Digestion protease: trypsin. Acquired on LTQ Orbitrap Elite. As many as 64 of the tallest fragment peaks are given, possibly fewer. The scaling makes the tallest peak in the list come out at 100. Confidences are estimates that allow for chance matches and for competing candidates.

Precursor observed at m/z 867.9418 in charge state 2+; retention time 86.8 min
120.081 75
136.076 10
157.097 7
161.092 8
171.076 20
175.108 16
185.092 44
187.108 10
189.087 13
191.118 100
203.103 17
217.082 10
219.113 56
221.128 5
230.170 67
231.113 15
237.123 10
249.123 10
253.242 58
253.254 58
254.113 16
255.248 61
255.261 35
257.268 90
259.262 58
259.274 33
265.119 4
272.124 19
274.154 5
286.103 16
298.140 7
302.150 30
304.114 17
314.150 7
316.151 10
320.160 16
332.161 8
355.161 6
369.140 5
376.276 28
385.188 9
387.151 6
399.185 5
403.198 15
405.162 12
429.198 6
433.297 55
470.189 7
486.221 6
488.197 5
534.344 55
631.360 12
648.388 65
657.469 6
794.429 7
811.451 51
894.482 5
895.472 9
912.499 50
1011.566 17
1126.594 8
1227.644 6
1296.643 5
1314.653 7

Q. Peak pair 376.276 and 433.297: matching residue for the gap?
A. The gap comes to 57.021. The residue that fits is glycine (G), residue mass 57.021.

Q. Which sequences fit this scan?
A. {"AFTTSTDVTYNTGK[TMT6plex]": "99%"}

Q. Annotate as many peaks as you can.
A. 191.118 is a2 | 120.081 is imm. F | 230.170 is whole tag | 648.388 is y4 | 219.113 is b2 | 433.297 is y2 | 534.344 is y3 | 811.451 is y5 | 912.499 is y6 | 185.092 is internal TT-H2O | 302.150 is b3-H2O | 376.276 is y1 | 171.076 is internal TS-H2O | 304.114 is internal STD | 203.103 is internal TT | 1011.566 is y7 | 286.103 is internal STD-H2O | 175.108 is internal TT-CO | 320.160 is b3 | 231.113 is internal FT-H2O | 403.198 is b4-H2O | 189.087 is internal TS | 405.162 is internal TSTD | 631.360 is y4-NH3 | 249.123 is internal FT | 237.123 is internal TY-CO | 316.151 is internal TDV | 217.082 is internal TD | 136.076 is imm. Y | 895.472 is y6-NH3 | 161.092 is internal TS-CO | 1126.594 is y8 | 794.429 is y5-NH3 | 298.140 is internal TDV-H2O | 1227.644 is y9 | 221.128 is internal FT-CO | 894.482 is y6-H2O | 265.119 is internal TY

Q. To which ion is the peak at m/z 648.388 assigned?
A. m/z 648.388: y4, the last 4 residues (NTGK), charge 1+.

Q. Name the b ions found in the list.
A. b2 and b3.

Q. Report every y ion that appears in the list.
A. y1, y2, y3, y4, y5, y6, y7, y8 and y9.

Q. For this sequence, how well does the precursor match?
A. Computed m/z 867.9410, giving +0.9 ppm error.